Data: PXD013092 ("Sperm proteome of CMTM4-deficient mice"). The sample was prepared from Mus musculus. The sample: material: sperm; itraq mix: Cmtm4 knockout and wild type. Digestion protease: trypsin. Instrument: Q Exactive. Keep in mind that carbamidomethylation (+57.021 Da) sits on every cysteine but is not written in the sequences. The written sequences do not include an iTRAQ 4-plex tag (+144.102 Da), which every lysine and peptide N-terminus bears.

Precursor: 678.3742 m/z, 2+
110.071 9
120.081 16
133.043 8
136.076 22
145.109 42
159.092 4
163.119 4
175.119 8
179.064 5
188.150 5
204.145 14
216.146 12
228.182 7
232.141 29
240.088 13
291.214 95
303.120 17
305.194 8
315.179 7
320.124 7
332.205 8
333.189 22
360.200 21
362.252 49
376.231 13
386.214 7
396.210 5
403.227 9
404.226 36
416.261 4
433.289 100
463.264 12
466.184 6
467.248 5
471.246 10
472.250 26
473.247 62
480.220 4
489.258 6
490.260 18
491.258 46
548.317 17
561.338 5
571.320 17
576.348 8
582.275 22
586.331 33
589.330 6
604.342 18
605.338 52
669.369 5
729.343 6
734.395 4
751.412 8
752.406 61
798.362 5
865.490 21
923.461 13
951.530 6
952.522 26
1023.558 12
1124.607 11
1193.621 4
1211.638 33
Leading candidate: STASLFGDAAK (confident)
Molecular formula: C54[13C]6H98N14[15N]2O19
Calculated mass: 1354.7336 Da
Matched intensity: 72%
Protein: Leucine rich repeat containing 37 (Lrrc37, A2A9H6)
Position in protein: 70-80
Neutral mass: 1354.734 Da
Peaks accounted for: 433.289 is y3 | 291.214 is y1 | 473.247 is b4-H2O | 752.406 is y6 | 605.338 is y5 | 362.252 is y2 | 491.258 is b4 | 145.109 is cleaved tag | 404.226 is b3 | 586.331 is b5-H2O | 232.141 is b1 | 952.522 is y8 | 333.189 is b2 | 865.490 is y7 | 604.342 is b5 | 548.317 is y4 | 120.081 is imm. F | 204.145 is a1 | 376.231 is a3 | 923.461 is b8 | 463.264 is a4 | 1023.558 is y9 | 1124.607 is y10 | 751.412 is b6 | 576.348 is a5 | 305.194 is a2 | 386.214 is b3-H2O | 320.124 is internal FGD | 315.179 is b2-H2O | 669.369 is precursor-H2O++ | 416.261 is y3-NH3 | 734.395 is y6-H2O